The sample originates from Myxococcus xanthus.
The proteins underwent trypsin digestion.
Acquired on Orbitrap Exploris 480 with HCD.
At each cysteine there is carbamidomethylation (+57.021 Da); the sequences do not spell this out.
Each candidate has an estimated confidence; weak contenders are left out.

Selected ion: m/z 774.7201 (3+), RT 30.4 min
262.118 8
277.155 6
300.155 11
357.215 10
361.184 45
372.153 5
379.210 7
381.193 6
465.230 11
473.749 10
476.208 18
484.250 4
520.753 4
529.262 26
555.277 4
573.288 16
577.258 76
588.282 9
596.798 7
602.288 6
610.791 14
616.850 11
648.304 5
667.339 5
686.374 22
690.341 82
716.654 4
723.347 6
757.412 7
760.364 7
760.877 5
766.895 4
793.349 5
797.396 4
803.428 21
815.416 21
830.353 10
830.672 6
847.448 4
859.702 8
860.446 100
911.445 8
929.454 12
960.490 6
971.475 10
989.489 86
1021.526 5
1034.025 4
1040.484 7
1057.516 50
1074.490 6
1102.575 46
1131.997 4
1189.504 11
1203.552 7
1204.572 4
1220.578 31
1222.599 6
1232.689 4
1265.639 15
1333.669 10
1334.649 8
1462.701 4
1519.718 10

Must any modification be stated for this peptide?
Modifications to report: none.

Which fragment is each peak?
361.184 -> y3; 476.208 -> y4; 577.258 -> y5; 690.341 -> y6; 803.428 -> y7; 860.446 -> y8; 989.489 -> y9; 1102.575 -> y10; 1265.639 -> y11; 357.215 -> b3; 573.288 -> b5; 686.374 -> b6; 815.416 -> b7; 929.454 -> b8; 465.230 -> b8(2+); 1057.516 -> b9; 529.262 -> b9(2+); 1220.578 -> b10; 610.791 -> b10(2+); 1333.669 -> b11; 667.339 -> b11(2+); 1462.701 -> b12; 1519.718 -> b13; 760.364 -> b13(2+); 971.475 -> y9-18; 555.277 -> b5-18; 797.396 -> b7-18; 911.445 -> b8-18; 1040.484 -> b9-17; 520.753 -> b9-17(2+); 1203.552 -> b10-17; 602.288 -> b10-17(2+); 723.347 -> b12-17(2+); 277.155 -> int. YL; 300.155 -> int. LEG; 372.153 -> int. ENQ

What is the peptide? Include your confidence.
KEVSEIENQYLEGLITDGER
Posterior probability: 99%

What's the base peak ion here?
At m/z 860.446 the ion is y8, which denotes the last 8 residues (GLITDGER), charge 1+.

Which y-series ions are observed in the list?
y3, y4, y5, y6, y7, y8, y9, y10 and y11.